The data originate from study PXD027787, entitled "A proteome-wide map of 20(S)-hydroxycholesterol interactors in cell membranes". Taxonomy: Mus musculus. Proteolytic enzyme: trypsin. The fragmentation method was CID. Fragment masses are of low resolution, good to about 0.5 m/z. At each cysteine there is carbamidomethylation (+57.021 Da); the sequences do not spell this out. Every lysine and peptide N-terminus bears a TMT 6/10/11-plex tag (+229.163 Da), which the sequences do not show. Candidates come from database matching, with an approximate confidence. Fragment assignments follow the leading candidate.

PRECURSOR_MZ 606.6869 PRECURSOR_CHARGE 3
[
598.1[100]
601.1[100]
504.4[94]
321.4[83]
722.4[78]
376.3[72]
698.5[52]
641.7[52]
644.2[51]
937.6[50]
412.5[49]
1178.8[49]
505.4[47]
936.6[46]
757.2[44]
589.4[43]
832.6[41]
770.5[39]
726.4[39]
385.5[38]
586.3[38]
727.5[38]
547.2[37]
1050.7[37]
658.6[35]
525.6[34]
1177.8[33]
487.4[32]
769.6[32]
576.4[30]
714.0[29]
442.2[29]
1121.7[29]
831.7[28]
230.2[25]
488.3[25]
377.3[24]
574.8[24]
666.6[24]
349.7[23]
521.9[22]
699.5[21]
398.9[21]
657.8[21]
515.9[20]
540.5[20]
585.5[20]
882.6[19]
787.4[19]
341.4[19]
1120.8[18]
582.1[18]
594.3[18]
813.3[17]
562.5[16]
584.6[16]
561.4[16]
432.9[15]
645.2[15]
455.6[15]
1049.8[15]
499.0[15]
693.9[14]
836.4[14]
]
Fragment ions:
y1 +K	376.3
y2 +Q	504.4
y3^2 +H	321.4
y4 +G	698.5
y4^2	349.7
y5 +A	769.6
y5^2	385.5
y6 +L	882.6
y6^2	442.2
y8^2 +PL	547.2
b2 +YF	540.5
b3 +W	726.4
b5 +PL	936.6
b6 +L	1049.8
b6^2	525.6
b8 +AG	1177.8
b8^2	589.4
b9^2 +H	657.8
precursor-H2O^3	601.1
y1 iso1	377.3
y4 iso1	699.5
Interpretation: YFWPLLAGHQK
Match probability: 99%
Chemical formula: C84[13C]8H134N18[15N]2O18; Backbone bonds with an ion: 8 of 10; Protein: Leucine-rich PPR motif-containing protein, mitochondrial (Lrpprc, Q6PB66); Protein positions: 440-450; Organism: Mus musculus; Cleavage: one end was not made by the enzyme; Residues whose order the peaks leave open: Y1-F2, P4-L5